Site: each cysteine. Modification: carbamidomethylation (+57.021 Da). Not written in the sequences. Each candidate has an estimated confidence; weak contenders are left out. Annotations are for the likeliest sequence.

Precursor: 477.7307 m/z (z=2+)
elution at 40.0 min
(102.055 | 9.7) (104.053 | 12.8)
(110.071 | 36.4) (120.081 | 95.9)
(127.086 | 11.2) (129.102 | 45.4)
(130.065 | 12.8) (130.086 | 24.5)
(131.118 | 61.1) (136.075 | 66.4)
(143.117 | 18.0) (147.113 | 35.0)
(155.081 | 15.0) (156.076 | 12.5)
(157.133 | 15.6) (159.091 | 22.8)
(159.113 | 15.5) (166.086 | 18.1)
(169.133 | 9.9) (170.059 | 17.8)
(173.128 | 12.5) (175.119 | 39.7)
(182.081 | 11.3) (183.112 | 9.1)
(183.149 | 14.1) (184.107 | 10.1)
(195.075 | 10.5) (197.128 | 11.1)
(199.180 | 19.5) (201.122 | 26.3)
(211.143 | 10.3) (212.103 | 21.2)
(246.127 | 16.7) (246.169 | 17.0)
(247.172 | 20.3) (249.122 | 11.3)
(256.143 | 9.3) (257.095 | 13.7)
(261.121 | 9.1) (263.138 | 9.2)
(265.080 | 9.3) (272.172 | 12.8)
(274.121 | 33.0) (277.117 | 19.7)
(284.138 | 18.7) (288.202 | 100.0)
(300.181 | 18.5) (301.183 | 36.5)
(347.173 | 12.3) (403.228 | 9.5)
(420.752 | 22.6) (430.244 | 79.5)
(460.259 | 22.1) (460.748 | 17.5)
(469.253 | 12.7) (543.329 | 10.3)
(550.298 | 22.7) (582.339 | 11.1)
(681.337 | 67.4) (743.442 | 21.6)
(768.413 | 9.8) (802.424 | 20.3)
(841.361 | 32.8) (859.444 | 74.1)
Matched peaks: {"imm(M)": 104.053, "imm(F)": 120.081, "y1": 175.119, "a2": 246.127, "b2": 274.121, "y2": 288.202, "y3": 403.228, "y4": 550.298, "y5": 681.337, "y6": 841.361}
Peptide matches: {"LCMFDLR": 0.99}
Calculated monoisotopic mass: 953.4463 Da | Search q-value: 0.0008 | Observed mass: 953.447 Da | Order not fixed by the main ion series: none

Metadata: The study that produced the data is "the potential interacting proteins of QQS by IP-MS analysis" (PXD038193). Sampled organism(s): Arabidopsis thaliana. For digestion, trypsin was used. The spectra come from LTQ, and fragmentation was by HCD.